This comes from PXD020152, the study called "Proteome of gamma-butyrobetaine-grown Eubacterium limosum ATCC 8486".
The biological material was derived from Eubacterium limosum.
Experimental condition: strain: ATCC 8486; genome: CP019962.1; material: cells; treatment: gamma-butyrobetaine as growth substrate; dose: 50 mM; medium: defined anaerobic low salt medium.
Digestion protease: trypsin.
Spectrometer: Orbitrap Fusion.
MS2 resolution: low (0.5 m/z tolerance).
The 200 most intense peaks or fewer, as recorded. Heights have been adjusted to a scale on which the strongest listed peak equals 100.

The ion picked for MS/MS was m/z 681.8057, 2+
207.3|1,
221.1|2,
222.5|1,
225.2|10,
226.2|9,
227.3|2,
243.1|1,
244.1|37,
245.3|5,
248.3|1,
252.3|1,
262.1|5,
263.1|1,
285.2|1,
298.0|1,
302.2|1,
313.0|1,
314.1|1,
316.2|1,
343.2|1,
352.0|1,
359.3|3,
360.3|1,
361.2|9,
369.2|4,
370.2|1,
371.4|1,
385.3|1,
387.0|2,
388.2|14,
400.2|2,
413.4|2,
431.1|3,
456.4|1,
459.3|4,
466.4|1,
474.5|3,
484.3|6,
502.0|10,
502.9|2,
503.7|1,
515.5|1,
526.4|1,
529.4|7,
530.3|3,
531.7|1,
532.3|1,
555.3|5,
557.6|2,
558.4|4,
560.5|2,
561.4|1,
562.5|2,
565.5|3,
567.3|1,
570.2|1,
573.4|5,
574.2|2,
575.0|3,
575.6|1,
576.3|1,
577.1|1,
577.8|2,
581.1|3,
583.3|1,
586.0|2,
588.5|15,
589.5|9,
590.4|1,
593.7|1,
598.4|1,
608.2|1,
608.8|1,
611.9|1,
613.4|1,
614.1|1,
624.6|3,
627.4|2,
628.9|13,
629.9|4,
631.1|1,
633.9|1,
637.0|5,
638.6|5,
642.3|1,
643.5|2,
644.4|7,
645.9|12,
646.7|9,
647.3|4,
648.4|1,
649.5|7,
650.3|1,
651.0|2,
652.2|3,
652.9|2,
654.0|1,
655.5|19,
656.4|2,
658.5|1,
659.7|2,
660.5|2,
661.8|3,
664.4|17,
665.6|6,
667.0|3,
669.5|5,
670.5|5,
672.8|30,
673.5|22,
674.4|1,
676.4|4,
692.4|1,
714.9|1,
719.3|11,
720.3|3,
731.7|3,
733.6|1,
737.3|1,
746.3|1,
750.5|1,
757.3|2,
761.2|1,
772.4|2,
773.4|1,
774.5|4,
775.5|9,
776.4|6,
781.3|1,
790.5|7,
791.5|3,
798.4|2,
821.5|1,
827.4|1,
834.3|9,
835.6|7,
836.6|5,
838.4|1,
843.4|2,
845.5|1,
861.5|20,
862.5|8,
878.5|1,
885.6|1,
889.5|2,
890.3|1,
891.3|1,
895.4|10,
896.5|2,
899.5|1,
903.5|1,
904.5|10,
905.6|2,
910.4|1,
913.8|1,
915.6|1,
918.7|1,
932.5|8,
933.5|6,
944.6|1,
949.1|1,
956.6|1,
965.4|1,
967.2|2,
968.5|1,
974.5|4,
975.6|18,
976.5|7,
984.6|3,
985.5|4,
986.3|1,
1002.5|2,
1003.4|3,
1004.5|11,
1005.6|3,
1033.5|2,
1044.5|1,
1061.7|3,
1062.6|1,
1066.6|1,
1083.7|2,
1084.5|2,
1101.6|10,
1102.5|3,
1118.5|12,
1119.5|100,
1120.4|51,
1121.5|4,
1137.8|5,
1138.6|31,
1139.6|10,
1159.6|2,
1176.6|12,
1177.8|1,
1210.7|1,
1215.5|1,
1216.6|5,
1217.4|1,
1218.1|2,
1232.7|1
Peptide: SHYAEMN[Deamidated]GIDPK
Conf.: 95%
Runners-up: none close
Chemical formula: C58H87N15O21S | Calculated monoisotopic mass: 1361.5922 Da | Matched intensity: 45% | Residues the ladder does not order: S1-H2, G8-I9
Marked peaks: 225.2 b2, 244.1 y2, 359.3 y3, 388.2 b3, 459.3 b4, 529.4 y5, 530.3 y5 iso1, 588.5 b5, 644.4 y6, 672.8 p-H2O 2+, 719.3 b6, 720.3 b6 iso1, 775.5 y7, 776.4 y7 iso1, 834.3 b7, 904.5 y8, 905.6 y8 iso1, 975.6 y9, 1004.5 b9, 1005.6 b9 iso1, 1101.6 b10-H2O, 1119.5 b10, 1120.4 b10 iso1, 1138.6 y10, 1139.6 y10 iso1, 1216.6 b11, 1217.4 b11 iso1